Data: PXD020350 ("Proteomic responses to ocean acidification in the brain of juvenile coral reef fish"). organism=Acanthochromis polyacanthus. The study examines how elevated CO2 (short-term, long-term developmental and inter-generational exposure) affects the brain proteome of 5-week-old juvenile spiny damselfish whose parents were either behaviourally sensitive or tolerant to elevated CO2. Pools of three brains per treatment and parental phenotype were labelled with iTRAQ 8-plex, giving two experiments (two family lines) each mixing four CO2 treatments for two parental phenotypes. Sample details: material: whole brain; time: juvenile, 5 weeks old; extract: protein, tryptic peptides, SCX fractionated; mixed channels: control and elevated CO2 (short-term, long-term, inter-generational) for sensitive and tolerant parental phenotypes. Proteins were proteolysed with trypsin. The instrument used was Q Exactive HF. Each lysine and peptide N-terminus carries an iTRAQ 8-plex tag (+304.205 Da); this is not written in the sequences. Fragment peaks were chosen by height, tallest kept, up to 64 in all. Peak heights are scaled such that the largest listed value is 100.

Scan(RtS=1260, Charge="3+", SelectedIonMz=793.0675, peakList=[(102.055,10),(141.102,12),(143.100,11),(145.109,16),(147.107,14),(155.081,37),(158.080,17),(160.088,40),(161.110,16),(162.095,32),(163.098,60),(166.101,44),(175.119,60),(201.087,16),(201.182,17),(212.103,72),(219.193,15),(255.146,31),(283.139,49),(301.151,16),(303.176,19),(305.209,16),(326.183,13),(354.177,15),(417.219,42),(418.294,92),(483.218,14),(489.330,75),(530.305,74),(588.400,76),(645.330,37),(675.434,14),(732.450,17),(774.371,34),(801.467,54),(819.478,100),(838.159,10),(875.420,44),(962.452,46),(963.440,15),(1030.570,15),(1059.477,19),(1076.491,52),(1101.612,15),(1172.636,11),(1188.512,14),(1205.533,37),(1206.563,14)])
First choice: LAVSGSPGGAAENSTEDLNQR [0.99]
Formula: C90[13C]7H161N30[15N]O38 | Intensity explained: 75% | Backbone bonds with an ion: 18 of 20 | Taxon: Acanthochromis polyacanthus
Identified fragments: 102.06 [E immonium]; 155.08 [internal-PG]; 175.12 [y1+]; 201.09 [internal-AE]; 212.10 [internal-PGG]; 283.14 [internal-PGGA]; 303.18 [y2+]; 305.21 [tag ion]; 354.18 [internal-PGGAA]; 417.22 [y3+]; 418.29 [b1+]; 483.22 [internal-PGGAAE]; 489.33 [b2+]; 530.31 [y4+]; 588.40 [b3+]; 645.33 [y5+]; 675.43 [b4+]; 732.45 [b5+]; 774.37 [y6+]; 801.47 [b6-H2O+]; 819.48 [b6+]; 875.42 [y7+]; 962.45 [y8+]; 1030.57 [b9+]; 1059.48 [y9-NH3+]; 1076.49 [y9+]; 1101.61 [b10+]; 1172.64 [b11+]; 1188.51 [y10-NH3+]; 1205.53 [y10+]